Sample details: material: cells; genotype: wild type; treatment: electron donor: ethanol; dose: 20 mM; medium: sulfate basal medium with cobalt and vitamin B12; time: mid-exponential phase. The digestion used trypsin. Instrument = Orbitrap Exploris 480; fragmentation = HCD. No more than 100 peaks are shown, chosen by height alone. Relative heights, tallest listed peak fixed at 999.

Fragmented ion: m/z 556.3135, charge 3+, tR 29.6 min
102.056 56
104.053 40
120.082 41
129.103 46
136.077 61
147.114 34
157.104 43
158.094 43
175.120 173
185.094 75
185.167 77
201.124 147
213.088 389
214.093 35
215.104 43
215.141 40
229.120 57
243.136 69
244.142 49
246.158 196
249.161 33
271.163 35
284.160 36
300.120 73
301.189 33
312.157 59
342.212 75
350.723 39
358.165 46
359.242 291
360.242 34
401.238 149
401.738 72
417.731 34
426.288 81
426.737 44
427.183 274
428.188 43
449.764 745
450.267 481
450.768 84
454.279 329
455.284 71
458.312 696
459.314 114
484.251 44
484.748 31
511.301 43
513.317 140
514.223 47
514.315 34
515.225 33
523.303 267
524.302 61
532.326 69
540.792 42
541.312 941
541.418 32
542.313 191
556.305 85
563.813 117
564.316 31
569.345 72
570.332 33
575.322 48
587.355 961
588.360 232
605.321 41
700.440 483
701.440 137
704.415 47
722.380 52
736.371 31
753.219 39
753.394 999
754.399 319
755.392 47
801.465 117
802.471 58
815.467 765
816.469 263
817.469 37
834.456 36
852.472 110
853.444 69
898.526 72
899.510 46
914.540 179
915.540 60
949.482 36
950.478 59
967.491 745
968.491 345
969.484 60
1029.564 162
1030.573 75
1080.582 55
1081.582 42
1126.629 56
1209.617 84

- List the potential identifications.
  RSPLSPDVDLEVLAR
Estimated probability: 99%

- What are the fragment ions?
  immonium E (102.056); y1-NH3 (158.094); y1 (175.120); internal-SP (185.094); internal-LS (201.124); internal-PD (213.088); internal-PD isotope (214.093); internal-DV (215.104); internal-LE-CO (215.141); internal-DL (229.120); internal-LE (243.136); b2 (244.142); y2 (246.158); b5++ (271.163); internal-SPD (300.120); internal-PDV (312.157); y3-NH3 (342.212); y6++ (350.723); internal-DLE (358.165); y3 (359.242); y3 isotope (360.242); b8-H2O++ (417.731); a4 (426.288); b8++ (426.737); internal-PDVD (427.183); internal-PDVD isotope (428.188); b4 (454.279); b4 isotope (455.284); y4 (458.312); y4 isotope (459.314); b9++ (484.251); a5 (513.317); b5-H2O (523.303); b5-H2O isotope (524.302); b10++ (540.792); b5 (541.312); b5 isotope (542.313); y10++ (563.813); y10++ isotope (564.316); y5-H2O (569.345); y5-NH3 (570.332); y5 (587.355); y5 isotope (588.360); y6 (700.440); y6 isotope (701.440); b7-NH3 (736.371); b7 (753.394); b7 isotope (754.399); y7 (815.467); y7 isotope (816.469); y7 2nd isotope (817.469); b8-H2O (834.456); y8 (914.540); y8 isotope (915.540); b9-H2O (949.482); b9 (967.491); b9 isotope (968.491); y9 (1029.564); y9 isotope (1030.573); b10 (1080.582); b10 isotope (1081.582); b11 (1209.617)
Probable second peptide in the scan: LVPPTAPFLR, charge 2, m/z 555.84; its peaks: y4 (532.326); y6 (704.415); y7 (801.465); y8 (898.526)